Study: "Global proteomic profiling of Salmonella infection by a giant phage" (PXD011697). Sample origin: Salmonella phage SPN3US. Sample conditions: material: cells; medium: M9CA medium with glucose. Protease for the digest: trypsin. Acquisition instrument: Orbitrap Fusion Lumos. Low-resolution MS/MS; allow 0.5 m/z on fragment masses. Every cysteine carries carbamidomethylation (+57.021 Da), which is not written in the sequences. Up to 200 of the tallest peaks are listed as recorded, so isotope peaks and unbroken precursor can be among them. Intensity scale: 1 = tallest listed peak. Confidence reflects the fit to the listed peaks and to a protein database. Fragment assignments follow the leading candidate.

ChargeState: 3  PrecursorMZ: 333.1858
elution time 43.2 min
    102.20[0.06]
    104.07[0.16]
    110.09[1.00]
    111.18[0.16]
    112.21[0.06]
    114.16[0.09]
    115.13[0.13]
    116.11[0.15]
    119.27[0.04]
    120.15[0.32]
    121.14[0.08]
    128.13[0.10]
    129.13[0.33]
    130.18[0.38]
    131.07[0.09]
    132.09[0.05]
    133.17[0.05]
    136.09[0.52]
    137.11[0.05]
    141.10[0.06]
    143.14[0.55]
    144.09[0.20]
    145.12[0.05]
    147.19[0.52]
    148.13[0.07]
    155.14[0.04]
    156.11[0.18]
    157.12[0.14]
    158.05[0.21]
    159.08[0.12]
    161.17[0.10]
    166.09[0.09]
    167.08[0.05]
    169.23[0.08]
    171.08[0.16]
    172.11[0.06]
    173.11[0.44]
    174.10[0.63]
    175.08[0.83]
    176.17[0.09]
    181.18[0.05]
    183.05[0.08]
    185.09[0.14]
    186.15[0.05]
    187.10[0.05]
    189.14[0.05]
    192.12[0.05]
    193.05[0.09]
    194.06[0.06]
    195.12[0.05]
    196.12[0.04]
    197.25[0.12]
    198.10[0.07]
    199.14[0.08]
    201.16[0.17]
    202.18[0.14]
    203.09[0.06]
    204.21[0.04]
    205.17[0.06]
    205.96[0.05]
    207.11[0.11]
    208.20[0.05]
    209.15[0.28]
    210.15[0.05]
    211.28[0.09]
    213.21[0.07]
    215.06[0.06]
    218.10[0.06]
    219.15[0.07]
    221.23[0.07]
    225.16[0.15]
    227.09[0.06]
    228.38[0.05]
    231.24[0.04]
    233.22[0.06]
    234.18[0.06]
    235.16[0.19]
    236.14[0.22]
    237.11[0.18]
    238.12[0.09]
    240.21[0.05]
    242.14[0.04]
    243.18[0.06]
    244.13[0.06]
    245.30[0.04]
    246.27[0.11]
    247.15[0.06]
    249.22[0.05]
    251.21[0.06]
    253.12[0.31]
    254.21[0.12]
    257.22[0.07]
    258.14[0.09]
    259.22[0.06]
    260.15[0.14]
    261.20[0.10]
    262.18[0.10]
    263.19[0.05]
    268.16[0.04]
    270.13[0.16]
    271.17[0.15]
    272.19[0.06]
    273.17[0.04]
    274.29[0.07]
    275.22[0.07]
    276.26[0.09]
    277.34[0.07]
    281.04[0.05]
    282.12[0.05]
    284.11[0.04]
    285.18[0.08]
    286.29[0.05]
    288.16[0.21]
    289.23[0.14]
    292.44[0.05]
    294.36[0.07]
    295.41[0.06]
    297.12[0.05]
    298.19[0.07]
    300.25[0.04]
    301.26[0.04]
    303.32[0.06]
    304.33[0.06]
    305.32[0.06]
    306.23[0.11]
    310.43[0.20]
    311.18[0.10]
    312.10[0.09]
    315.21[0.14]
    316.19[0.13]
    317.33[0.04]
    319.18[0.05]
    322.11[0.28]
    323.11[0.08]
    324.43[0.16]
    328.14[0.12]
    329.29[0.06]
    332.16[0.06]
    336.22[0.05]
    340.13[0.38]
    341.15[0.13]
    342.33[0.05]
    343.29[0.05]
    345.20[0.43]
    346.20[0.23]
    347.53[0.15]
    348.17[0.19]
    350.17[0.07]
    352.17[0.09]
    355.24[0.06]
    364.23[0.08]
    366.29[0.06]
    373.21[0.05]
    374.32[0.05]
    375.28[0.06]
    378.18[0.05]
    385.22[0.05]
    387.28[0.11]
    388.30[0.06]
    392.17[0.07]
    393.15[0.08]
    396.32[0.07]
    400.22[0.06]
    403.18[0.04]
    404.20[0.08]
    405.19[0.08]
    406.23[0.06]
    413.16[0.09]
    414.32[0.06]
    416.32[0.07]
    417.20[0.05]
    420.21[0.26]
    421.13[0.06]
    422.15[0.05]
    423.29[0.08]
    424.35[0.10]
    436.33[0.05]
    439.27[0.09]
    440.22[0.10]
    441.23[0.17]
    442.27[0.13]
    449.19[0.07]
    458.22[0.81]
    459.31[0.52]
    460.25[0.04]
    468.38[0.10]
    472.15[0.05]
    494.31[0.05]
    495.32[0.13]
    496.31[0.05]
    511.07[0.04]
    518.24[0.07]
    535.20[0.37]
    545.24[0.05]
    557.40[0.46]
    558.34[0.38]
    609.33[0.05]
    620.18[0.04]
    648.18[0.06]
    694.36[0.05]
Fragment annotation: 175.08 y1 +R, 288.16 y2 +I, 345.20 y3 +G, 173.11 y3++, 458.22 y4 +L, 557.40 y5 +V, 694.36 y6 +H, 158.05 y1-NH3, 328.14 y3-NH3, 171.08 b2-H2O, 441.23 b4 or y4-NH3, 110.09 immonium H
Ranking:
1) TSDHVLGIR: 99%
Modified residues: none | Molecular formula: C42H72N14O14 | Mass error: +0.3 ppm | Share of listed intensity explained: 20% | Cleavages seen: 6 of 8 | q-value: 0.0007